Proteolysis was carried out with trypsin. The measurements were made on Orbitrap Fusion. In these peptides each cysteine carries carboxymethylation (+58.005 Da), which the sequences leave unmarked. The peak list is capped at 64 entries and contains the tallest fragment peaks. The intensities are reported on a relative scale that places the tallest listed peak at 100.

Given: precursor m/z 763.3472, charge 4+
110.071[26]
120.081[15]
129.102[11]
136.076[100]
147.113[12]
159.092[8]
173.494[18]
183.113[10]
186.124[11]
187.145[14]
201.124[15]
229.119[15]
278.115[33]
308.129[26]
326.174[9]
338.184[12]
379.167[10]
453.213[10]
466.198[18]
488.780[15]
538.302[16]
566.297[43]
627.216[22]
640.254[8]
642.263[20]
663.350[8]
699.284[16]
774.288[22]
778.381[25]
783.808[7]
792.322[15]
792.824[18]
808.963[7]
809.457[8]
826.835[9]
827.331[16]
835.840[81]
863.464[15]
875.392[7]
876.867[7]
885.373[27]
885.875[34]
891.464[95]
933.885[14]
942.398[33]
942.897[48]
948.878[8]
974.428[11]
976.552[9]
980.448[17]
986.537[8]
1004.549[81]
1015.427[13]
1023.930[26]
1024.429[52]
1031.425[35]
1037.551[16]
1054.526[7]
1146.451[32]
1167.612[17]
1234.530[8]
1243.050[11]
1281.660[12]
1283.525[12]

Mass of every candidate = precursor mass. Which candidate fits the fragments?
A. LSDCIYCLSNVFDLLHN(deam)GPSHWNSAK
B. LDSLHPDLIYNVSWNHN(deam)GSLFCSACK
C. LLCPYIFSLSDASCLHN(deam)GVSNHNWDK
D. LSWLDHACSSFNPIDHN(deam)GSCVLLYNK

B.

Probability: 98%
Peak annotations:
| m/z | ion |
|---|---|
| 110.071 | imm H |
| 120.081 | imm F |
| 129.102 | y(1)-18 |
| 136.076 | imm Y |
| 147.113 | y(1) |
| 159.092 | imm W |
| 201.124 | a(2) |
| 229.119 | b(2) |
| 278.115 | int. YN |
| 308.129 | y(2) |
| 326.174 | int. PDL |
| 338.184 | int. SLH |
| 379.167 | y(3) |
| 453.213 | int. DSLH |
| 466.198 | y(4) |
| 538.302 | a(5) |
| 566.297 | b(5) |
| 627.216 | y(5) |
| 642.263 | y(11)^2+ |
| 663.350 | b(6) |
| 699.284 | y(12)^2+ |
| 774.288 | y(6) |
| 778.381 | b(7) |
| 783.808 | y(13)-17^2+ |
| 792.322 | y(13)^2+ |
| 792.824 | y(13)^2+ iso1 |
| 826.835 | y(14)-18^2+ |
| 827.331 | y(14)-17^2+ |
| 835.840 | y(14)^2+ |
| 863.464 | a(8) |
| 876.867 | y(15)-17^2+ |
| 885.373 | y(15)^2+ |
| 885.875 | y(15)^2+ iso1 |
| 891.464 | b(8) |
| 933.885 | y(16)-17^2+ |
| 942.398 | y(16)^2+ |
| 942.897 | y(16)^2+ iso1 |
| 976.552 | a(9) |
| 986.537 | b(9)-18 |
| 1004.549 | b(9) |
| 1015.427 | y(17)-17^2+ |
| 1023.930 | y(17)^2+ |
| 1024.429 | y(17)^2+ iso1 |
| 1031.425 | y(9) |
| 1146.451 | y(10) |
| 1167.612 | b(10) |
| 1234.530 | y(21)-17^2+ |
| 1243.050 | y(21)^2+ |
| 1281.660 | b(11) |
| 1283.525 | y(11) |